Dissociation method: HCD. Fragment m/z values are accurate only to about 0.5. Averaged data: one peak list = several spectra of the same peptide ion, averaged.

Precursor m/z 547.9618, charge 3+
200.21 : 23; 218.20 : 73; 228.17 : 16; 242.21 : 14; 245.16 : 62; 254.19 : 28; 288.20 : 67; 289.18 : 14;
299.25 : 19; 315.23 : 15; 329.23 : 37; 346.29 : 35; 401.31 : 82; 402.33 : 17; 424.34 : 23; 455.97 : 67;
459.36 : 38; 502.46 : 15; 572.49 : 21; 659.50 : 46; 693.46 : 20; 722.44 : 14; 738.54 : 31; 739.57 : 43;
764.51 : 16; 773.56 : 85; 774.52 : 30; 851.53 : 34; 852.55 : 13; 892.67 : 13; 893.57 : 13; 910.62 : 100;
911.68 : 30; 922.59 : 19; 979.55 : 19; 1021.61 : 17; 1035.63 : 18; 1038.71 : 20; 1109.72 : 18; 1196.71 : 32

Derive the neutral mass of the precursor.
With 1.00728 as the proton mass, (m/z − 1.00728) × 3 = 1640.864 Da.

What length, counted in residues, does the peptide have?
15 residues in total.

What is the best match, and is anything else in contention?
FNALSAQHNSLLQAK
Certainty: confident

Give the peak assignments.
ion	m/z
y2-H2O	200.21
y2	218.20
b2-NH3	245.16
b3-H2O	315.23
y3-NH3	329.23
y3	346.29
y8(2+)	455.97
y4	459.36
y5	572.49
y6	659.50
y7	773.56
y7+i	774.52
b8-H2O	851.53
b8-H2O+i	852.55
y8	910.62
y8+i	911.68
y9-NH3	1021.61
y9	1038.71
y10	1109.72
y11	1196.71

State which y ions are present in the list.
y2, y3, y4, y5, y6, y7, y8, y9, y10 and y11.